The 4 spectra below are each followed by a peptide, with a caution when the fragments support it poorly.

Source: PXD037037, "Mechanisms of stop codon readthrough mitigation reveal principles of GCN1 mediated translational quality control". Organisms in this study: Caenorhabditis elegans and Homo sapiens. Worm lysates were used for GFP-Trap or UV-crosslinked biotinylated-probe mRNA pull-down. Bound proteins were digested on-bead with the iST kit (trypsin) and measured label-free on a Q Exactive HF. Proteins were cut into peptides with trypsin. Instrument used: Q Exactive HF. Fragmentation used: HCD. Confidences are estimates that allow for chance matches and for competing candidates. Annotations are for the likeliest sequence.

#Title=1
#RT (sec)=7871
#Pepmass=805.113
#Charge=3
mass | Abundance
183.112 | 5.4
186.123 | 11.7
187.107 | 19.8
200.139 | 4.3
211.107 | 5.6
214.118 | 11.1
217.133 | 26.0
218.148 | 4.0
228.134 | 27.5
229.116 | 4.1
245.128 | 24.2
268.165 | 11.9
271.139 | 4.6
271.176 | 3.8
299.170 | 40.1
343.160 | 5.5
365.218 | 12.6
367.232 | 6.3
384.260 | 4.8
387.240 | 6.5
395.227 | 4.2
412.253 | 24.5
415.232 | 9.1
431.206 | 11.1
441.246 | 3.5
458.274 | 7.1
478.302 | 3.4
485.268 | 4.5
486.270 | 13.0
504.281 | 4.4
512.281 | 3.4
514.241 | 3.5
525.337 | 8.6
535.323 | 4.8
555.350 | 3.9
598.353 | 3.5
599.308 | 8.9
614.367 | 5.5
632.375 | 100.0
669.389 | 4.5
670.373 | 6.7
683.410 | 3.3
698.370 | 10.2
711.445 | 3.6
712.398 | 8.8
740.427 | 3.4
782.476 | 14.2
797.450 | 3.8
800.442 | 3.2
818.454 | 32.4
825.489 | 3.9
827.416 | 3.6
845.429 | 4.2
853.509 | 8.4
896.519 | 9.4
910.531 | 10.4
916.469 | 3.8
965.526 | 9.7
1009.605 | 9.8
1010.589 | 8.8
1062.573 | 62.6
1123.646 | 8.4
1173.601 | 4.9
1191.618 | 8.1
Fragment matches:
183.112 y3++
186.123 internal-VN-CO
200.139 a2
211.107 b2-NH3
214.118 internal-VN
217.133 internal-PF-CO
218.148 y2
228.134 b2
229.116 internal-VE
245.128 internal-PF
268.165 y5++
271.139 internal-GVN
271.176 a3
299.170 b3
343.160 internal-NVE
365.218 y3
384.260 a4
395.227 b4-NH3
412.253 b4
415.232 internal-PGLF
431.206 internal-PFW
478.302 y4
486.270 internal-PGLFA
525.337 b5
535.323 y5
632.375 y6
711.445 b6
782.476 b7
818.454 y7
853.509 b8
910.531 b9
965.526 y8
1009.605 b10
1062.573 y9
1123.646 b11
1173.601 y10-H2O
1191.618 y10
Likeliest peptide: INALIK[Carboxymethyl]AAGVNVEPFWPGLFAK
Estimated probability: 75%
Neutral mass: 2412.317 Da

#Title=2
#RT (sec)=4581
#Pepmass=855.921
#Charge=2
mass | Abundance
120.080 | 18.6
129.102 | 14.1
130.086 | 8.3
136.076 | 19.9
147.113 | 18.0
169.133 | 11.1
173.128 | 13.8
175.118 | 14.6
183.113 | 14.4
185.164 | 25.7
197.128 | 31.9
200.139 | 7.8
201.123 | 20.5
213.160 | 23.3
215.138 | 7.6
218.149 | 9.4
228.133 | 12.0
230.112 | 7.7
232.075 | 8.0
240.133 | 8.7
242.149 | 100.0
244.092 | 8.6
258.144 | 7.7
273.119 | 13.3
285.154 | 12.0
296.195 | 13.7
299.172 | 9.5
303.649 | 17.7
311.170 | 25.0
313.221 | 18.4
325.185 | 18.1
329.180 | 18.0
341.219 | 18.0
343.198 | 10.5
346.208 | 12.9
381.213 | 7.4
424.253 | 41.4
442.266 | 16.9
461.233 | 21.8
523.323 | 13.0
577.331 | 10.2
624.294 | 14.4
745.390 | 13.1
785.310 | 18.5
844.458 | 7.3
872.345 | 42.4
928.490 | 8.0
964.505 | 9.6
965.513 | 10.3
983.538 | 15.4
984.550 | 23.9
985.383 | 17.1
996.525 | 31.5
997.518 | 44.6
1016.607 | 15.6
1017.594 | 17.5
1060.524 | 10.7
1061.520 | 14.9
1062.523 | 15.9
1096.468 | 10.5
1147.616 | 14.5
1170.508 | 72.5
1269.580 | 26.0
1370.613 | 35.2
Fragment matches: -
Likeliest peptide: no peptide assigned
Neutral mass: 1709.827 Da

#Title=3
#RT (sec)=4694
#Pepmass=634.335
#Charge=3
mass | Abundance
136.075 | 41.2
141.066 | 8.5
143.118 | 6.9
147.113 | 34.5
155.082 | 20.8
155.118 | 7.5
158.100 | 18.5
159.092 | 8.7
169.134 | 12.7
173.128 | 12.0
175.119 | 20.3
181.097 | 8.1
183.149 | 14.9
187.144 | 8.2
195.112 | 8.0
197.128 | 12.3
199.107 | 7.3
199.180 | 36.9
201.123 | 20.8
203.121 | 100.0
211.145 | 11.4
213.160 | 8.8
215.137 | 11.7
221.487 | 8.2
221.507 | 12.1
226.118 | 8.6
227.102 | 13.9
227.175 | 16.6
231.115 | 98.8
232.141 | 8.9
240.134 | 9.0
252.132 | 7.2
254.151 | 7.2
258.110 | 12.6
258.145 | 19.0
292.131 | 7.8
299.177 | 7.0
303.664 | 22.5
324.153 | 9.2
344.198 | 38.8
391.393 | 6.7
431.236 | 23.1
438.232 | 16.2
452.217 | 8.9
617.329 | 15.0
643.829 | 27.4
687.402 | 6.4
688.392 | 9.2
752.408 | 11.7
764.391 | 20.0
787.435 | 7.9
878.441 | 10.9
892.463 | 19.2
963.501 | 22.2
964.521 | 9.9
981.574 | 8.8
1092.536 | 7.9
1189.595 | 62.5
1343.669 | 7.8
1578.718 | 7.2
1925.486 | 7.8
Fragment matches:
155.082 internal-GP
175.119 y1
187.144 internal-IT-CO
195.112 internal-PP
197.128 internal-IT-H2O
199.107 internal-PE-CO
199.180 internal-II-CO
203.121 a2
213.160 internal-VI
215.137 internal-IT
227.102 internal-PE
227.175 internal-II
231.115 b2
232.141 y2
252.132 internal-GPP
258.145 internal-K[Carboxymethyl]A
324.153 internal-PPE
344.198 b3
431.236 y4
617.329 y5
643.829 y11++
892.463 y7
963.501 y8
1092.536 y9
1189.595 y10
1343.669 y12
Likeliest peptide: MVIITGPPEAQFK[Carboxymethyl]AQGR
Estimated probability: 75%
Neutral mass: 1899.983 Da

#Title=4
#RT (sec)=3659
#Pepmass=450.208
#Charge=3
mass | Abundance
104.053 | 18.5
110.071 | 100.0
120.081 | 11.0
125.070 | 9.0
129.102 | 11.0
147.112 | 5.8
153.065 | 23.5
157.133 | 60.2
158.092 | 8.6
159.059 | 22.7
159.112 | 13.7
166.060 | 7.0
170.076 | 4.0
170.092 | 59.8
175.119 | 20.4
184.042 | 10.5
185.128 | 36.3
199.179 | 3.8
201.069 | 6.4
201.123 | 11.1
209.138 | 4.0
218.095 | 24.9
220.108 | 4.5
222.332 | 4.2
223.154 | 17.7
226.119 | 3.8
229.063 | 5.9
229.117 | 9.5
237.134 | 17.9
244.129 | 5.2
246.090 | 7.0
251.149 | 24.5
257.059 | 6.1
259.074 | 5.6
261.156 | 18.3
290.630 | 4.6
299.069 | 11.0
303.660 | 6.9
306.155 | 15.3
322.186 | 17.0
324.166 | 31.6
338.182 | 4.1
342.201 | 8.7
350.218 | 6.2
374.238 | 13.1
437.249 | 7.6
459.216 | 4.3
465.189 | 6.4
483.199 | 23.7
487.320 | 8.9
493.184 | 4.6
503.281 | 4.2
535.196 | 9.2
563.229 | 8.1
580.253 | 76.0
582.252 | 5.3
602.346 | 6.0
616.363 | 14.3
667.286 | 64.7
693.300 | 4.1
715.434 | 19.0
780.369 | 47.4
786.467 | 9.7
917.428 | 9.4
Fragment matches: -
Likeliest peptide: no reliable match
Neutral mass: 1347.602 Da